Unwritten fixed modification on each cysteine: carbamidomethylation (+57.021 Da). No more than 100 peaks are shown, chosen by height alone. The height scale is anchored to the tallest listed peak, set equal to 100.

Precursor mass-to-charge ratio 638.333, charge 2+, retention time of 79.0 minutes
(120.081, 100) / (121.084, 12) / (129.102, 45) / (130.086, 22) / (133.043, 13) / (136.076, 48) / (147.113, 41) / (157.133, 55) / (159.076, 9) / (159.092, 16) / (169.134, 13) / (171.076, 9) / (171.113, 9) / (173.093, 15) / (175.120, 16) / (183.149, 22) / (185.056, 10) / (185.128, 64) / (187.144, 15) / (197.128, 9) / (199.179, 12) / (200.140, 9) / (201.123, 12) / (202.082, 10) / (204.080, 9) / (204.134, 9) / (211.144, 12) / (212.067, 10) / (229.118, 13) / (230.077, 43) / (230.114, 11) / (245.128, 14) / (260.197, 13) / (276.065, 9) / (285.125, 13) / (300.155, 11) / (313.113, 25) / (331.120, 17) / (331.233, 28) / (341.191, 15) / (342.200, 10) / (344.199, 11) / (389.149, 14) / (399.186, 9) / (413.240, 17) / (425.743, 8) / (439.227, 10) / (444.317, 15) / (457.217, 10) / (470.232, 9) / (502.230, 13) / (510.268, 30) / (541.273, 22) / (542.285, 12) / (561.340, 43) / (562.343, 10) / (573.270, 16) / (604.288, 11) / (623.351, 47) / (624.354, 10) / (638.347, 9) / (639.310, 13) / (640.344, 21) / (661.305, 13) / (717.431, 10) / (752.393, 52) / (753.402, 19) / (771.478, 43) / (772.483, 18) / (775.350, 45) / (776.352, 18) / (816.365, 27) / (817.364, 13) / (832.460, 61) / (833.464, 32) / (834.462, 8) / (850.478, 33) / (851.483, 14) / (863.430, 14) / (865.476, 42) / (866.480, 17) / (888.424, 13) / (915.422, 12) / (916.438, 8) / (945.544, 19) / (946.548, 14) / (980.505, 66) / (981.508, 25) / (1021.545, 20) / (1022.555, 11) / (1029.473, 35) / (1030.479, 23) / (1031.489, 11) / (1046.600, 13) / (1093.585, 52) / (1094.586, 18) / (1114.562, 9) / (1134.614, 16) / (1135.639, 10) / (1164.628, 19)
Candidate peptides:
* DNTIDCIIAIK (very high, 99%)
Modifications: only the fixed ones; Calculated monoisotopic mass: 1274.6540 Da; Intensity explained: 21%; Cleavages seen: 8 of 10; Residues the ladder does not order: D1-N2, C6-I7
Ions assigned:
| m/z | ion |
|---|---|
| 129.102 | y1-H2O |
| 130.086 | y1-NH3 |
| 133.043 | immonium C(cam) |
| 147.113 | y1 |
| 202.082 | a2 |
| 212.067 | b2-H2O |
| 230.077 | b2 |
| 260.197 | y2 |
| 313.113 | b3-H2O |
| 331.120 | b3 |
| 331.233 | y3 |
| 444.317 | y4 |
| 717.431 | y6 |
| 832.460 | y7 |
| 833.464 | y7 iso1 |
| 834.462 | y7 iso2 |
| 945.544 | y8 |
| 946.548 | y8 iso1 |
| 1046.600 | y9 |
Probably co-isolated: VGDRQMEVNIPLPFVAK (3+, m/z 638.35): y5 561.340, y7 771.478, b7 816.365, b9 1029.473

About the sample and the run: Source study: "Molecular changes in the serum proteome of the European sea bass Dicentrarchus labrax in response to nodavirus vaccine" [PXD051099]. The sample was taken from Dicentrarchus labrax. Sample conditions: material: blood serum. Proteins were digested with trypsin. Measured on Orbitrap Exploris 480.